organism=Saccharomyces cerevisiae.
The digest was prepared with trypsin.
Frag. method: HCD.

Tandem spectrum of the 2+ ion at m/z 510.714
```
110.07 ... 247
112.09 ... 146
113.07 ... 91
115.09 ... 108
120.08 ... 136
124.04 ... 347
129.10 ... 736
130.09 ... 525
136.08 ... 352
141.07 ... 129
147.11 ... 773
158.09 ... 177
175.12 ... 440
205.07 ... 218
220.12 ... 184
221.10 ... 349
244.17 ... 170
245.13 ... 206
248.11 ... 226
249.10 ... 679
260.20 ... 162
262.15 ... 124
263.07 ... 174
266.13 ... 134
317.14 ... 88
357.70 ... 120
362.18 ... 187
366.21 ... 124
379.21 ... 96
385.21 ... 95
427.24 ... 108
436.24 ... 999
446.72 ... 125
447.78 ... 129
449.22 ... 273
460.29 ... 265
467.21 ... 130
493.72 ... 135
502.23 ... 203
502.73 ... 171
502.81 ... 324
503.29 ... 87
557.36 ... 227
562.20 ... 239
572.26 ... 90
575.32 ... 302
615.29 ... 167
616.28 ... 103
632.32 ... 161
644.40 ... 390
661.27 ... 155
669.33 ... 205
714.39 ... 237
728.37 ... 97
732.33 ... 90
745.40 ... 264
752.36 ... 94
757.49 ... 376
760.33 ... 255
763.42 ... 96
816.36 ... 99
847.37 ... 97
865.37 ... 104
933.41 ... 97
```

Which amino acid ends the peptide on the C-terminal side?
Lysine [K].

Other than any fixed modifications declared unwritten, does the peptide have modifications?
Affirmative: oxidation on M2 and oxidation on M3.

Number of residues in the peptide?
Number of residues: 8.

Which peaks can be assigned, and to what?
147.11 (y1+), 669.33 (y5+), 816.36 (y6+), 205.07 (b2+), 129.10 (y1-H2O+), 130.09 (y1-NH3+), 752.36 (y6-CH4SO+), 141.07 (b2-CH4SO+), 120.08 (immonium F), 136.08 (immonium Y)

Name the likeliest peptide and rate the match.
1) GM[Oxidation]M[Oxidation]PYFDK (99%)

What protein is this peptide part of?
Large ribosomal subunit protein uL3m (MRPL9, P31334), residues 67 to 74.